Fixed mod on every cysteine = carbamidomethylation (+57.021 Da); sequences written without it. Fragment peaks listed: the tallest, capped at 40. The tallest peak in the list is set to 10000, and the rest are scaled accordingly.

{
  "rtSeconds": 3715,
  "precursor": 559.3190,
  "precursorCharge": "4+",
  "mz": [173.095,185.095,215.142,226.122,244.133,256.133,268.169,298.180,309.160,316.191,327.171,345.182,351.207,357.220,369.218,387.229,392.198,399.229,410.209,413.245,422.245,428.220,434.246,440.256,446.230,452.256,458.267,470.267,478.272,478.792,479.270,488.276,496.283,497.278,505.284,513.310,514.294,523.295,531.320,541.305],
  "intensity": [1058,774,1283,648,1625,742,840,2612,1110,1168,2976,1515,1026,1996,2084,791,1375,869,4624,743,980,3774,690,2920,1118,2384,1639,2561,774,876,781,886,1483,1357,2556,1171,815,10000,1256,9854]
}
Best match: LVPTYTIEDFVASLEKPRR, 60%
Neutral mass: 2233.247 Da
Matched peaks:
470.267 → y8-NH3²⁺
478.792 → y8²⁺

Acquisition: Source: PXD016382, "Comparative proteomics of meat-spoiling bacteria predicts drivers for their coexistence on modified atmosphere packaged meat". The sample: material: bacterial cells; medium: meat simulation medium; time: exponential growth phase. The peptides come from proteins digested with trypsin. Fragmentation was carried out by HCD, with Q Exactive HF-X as the instrument.